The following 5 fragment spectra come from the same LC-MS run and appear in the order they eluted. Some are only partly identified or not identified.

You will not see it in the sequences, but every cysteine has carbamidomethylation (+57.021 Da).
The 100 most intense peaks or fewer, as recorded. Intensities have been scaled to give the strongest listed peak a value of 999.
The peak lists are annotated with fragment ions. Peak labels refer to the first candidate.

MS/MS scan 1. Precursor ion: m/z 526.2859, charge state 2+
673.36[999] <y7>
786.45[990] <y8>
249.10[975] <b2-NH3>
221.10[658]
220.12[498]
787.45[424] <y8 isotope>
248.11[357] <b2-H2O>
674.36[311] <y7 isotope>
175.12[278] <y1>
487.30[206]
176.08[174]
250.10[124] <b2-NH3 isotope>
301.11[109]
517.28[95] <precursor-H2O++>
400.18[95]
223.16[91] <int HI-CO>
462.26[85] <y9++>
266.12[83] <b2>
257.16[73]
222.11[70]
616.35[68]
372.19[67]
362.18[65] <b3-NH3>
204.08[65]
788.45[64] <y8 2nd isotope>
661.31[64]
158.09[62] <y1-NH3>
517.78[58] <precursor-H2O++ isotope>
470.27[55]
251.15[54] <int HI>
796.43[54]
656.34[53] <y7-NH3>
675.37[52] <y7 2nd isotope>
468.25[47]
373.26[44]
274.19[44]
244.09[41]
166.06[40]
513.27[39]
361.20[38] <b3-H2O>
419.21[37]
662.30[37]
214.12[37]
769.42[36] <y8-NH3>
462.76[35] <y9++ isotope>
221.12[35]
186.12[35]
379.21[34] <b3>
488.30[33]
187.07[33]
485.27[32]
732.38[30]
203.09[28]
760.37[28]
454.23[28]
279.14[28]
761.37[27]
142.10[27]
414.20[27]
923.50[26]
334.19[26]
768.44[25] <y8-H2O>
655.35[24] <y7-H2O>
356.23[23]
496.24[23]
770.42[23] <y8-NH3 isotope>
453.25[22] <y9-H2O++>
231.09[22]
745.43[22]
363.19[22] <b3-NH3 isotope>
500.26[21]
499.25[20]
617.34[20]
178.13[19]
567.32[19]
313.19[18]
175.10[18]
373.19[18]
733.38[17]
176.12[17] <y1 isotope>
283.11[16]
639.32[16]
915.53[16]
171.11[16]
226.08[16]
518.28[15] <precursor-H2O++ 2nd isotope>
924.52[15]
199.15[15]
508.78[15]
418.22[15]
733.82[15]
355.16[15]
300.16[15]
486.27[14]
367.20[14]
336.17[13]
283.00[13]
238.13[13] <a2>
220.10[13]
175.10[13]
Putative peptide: QHIVSGTPGR
Confidence in the match: tentative, 60%
Also possible: something else (tentative, 40%)

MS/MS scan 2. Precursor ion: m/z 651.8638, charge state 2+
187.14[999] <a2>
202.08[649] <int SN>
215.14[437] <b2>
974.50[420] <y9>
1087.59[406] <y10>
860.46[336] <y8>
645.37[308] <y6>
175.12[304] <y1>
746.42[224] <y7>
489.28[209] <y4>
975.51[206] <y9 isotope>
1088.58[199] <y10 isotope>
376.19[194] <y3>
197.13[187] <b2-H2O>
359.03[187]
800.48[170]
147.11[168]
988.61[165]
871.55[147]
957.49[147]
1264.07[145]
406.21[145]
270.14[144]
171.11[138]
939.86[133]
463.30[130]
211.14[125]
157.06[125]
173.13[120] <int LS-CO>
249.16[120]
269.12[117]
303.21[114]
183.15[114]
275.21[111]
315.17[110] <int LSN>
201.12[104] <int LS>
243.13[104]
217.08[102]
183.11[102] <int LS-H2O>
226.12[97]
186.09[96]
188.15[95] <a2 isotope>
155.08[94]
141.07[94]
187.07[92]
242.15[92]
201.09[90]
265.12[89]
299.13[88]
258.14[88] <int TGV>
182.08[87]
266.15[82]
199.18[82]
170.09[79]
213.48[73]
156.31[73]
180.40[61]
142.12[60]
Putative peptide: TLLNNTGVLSNR at M+1
Confidence in the match: confident, 99%
Also possible: nothing close

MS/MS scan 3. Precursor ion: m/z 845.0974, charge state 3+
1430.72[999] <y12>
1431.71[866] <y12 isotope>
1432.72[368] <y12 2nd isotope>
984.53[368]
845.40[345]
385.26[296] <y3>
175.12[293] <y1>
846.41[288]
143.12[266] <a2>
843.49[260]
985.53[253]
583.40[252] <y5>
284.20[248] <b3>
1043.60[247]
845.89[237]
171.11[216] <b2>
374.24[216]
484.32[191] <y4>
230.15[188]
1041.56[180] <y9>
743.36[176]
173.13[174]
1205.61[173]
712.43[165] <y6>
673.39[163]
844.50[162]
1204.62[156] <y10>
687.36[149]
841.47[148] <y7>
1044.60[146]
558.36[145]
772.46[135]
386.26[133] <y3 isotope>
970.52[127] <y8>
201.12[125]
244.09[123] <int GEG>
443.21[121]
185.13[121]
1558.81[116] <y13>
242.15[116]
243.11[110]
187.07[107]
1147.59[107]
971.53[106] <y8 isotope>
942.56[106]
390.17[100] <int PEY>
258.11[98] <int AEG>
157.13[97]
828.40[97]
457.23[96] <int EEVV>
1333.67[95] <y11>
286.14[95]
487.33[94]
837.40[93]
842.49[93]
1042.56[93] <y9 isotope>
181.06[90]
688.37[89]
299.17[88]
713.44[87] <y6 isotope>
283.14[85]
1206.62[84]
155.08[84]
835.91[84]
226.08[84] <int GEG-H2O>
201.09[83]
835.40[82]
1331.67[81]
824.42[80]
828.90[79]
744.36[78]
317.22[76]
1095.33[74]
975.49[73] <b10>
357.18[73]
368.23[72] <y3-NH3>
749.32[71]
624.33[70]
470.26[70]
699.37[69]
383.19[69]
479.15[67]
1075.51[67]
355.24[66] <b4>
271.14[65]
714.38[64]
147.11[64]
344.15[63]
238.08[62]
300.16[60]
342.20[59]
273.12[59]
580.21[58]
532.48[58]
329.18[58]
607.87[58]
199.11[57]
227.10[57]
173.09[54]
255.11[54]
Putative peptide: GLLAEGEGFTKPEYAEEEVVPLR
Confidence in the match: confident, 99%
Also possible: nothing close

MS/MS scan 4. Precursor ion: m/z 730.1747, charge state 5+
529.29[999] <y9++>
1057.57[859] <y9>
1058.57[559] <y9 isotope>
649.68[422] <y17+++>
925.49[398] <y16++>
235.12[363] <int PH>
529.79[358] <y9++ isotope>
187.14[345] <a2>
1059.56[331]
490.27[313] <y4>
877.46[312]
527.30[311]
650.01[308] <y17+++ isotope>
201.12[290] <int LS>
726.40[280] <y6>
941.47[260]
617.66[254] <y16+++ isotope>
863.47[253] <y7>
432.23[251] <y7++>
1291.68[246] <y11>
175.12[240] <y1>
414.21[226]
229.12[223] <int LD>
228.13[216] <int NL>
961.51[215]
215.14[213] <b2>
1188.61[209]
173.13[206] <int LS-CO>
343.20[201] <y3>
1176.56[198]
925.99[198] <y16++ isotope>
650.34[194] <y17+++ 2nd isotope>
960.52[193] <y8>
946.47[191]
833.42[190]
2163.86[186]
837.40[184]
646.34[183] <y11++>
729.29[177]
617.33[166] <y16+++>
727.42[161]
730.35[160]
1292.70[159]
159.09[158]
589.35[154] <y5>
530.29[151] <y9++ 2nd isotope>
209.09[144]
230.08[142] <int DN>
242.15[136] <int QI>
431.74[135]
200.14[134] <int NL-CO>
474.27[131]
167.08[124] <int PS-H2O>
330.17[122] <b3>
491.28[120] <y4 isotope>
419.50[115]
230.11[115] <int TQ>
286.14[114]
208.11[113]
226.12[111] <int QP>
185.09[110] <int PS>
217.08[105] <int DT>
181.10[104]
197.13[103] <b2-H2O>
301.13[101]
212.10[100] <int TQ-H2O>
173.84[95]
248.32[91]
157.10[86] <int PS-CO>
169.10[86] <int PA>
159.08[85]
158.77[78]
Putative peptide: TLDNLSLEDLDTQIQPPSFVQPHPPHHVFPAR at M+1
Confidence in the match: fairly confident, 85%
Also possible: something else (doubtful, 15%)

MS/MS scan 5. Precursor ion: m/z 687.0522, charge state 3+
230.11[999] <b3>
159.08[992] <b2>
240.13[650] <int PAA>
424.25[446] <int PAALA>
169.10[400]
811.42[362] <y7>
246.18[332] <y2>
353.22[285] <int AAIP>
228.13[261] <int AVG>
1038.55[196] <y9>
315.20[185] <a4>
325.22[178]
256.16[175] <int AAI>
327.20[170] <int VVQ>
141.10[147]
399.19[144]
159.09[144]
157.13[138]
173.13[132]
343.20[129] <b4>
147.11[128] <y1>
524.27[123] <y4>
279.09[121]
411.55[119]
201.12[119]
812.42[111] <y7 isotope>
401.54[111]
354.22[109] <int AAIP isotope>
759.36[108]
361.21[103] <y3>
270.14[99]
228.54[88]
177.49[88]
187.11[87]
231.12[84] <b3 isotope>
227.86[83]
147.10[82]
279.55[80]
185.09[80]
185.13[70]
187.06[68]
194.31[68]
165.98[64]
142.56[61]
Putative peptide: SAAIPAALAVGVVQSSIYDVK
Confidence in the match: fairly confident, 90%
Also possible: nothing close

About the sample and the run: The sample is from Madurella mycetomatis. Mycelia grown 7 days in iron-deplete medium, ground in liquid nitrogen, SDS lysis, FASP tryptic digest; 250 ng peptides on Dionex RSLCnano with Q Exactive, 2 h 13 min gradient, Top15 DDA; Proteome Discoverer search. The sample: strain: MM55; material: mycelia; treatment: iron limitation; time: 7 days; medium: iron-deplete yeast nitrogen base with glucose and glutamine, pH 6.5; extract: SDS lysate, FASP tryptic digest. The protein sample was treated with trypsin for digestion. Data were collected with HCD fragmentation on Q Exactive.